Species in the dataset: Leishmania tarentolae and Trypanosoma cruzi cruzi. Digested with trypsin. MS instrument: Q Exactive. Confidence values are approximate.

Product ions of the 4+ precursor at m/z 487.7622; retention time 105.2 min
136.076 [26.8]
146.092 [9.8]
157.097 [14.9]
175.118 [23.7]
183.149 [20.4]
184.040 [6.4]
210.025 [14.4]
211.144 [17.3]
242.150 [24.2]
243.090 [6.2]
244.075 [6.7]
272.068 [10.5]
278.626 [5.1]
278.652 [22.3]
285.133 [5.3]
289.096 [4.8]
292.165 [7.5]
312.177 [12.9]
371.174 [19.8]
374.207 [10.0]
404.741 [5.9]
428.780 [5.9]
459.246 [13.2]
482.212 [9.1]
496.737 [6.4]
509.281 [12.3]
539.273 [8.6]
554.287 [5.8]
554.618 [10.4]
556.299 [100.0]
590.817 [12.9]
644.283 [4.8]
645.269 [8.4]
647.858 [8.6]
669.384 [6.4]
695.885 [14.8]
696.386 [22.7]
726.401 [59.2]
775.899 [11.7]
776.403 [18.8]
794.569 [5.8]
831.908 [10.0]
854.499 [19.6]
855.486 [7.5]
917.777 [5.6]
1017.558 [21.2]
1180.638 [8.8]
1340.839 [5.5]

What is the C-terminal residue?
Residue: arginine (R).

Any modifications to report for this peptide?
Modified: yes (carbamidomethylation on C5).

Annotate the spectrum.
y1 +R 175.118; y2 +H 312.177; y3 +F 459.246; y4 +P 556.299; y4(2+) 278.652; y5 +I 669.384; y6 +G 726.401; y7 +K 854.499; y8 +Y 1017.558; y8(2+) 509.281; y9(2+) +Y 590.817; y11(2+) +PL 695.885; y12(2+) +C(cam) 775.899; b2 +GV 157.097; y4-NH3 539.273; int PL-CO 183.149; int PL 211.144; int IQ 242.150; int FH 285.133; int QC(cam) 289.096; int YK 292.165; int C(cam)PL 371.174; int PLY 374.207; immonium Y 136.076; y11(2+) iso1 696.386; y12(2+) iso1 776.403

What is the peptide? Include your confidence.
- GVIQC(cam)PLYYKGIPFHR (99%)